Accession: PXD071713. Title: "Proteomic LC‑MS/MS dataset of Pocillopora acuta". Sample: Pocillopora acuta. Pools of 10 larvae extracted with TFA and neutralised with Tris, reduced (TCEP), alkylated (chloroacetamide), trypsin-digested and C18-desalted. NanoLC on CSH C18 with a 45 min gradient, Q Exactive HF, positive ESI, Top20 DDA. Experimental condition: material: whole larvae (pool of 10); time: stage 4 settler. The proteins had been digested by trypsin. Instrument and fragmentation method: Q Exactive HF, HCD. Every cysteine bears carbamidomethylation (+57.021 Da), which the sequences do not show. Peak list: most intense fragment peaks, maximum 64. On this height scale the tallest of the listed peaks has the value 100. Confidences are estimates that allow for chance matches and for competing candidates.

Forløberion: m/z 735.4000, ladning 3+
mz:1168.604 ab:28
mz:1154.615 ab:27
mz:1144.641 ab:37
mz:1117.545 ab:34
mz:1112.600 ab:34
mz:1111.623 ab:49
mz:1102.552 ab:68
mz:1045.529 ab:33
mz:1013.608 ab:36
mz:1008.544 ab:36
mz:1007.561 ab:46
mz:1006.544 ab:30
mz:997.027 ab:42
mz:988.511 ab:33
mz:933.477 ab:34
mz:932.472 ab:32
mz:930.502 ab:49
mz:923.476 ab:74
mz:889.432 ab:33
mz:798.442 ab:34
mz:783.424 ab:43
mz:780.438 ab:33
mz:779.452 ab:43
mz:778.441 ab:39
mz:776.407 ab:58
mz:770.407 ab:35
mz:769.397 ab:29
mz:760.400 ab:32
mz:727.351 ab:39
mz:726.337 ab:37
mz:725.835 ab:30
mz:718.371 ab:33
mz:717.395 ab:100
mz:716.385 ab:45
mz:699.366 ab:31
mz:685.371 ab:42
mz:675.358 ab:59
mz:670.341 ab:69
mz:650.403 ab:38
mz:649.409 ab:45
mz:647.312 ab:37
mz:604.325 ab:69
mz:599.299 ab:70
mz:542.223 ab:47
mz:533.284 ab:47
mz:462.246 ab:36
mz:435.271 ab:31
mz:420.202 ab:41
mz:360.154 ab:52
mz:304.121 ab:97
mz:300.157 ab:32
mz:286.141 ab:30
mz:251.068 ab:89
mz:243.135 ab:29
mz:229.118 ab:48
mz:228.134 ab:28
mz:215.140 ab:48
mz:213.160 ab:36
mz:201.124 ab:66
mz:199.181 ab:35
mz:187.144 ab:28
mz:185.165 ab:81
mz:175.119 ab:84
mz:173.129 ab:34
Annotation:
175.119: y1
201.124: a2
228.134: internal IGG
229.118: b2
300.157: internal DLA
420.202: y4
462.246: y9²⁺
533.284: y5
604.325: y6
675.358: y7
776.407: y8
923.476: y9
1168.604: b11
Matches:
  IDLALQVASQELFTAAIGGMR (prob. 90%)
Mods: none | Mass error: +5.0 ppm | Share of listed intensity explained: 23% | Measured neutral mass: 2203.178 Da